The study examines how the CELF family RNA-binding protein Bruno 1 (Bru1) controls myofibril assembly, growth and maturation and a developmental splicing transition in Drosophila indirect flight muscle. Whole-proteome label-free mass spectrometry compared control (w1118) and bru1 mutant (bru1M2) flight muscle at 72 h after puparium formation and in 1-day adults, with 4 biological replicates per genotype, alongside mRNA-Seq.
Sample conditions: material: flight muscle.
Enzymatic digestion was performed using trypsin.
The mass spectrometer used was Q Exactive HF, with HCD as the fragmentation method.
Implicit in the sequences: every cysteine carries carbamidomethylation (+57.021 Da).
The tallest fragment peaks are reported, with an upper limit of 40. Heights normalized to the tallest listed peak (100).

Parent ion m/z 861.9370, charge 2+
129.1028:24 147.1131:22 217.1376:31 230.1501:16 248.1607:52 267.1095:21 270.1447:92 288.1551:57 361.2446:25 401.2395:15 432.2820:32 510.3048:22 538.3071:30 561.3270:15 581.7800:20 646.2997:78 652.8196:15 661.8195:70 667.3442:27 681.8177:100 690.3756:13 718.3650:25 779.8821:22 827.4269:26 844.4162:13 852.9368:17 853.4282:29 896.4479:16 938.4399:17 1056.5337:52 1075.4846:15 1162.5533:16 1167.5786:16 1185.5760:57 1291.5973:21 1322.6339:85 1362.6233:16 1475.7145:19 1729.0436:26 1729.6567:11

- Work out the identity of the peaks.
  129.1028 y1-H2O, 147.1131 y1, 230.1501 y2-H2O, 248.1607 y2, 267.1095 internal-HE, 270.1447 b3-H2O, 288.1551 b3, 361.2446 y3, 401.2395 b4, 432.2820 y4, 561.3270 y5, 581.7800 b10++, 646.2997 b11++, 652.8196 y11-H2O++, 661.8195 y11++, 667.3442 b6, 681.8177 b12++, 718.3650 y12++, 779.8821 b14-H2O++, 827.4269 y7, 852.9368 p-H2O++, 853.4282 p-NH3++, 896.4479 b8, 1056.5337 y9, 1162.5533 b10, 1185.5760 y10, 1291.5973 b11, 1322.6339 y11, 1362.6233 b12, 1475.7145 b13

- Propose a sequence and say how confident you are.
  SSIIHETQHEEALTK
Confidence: 99%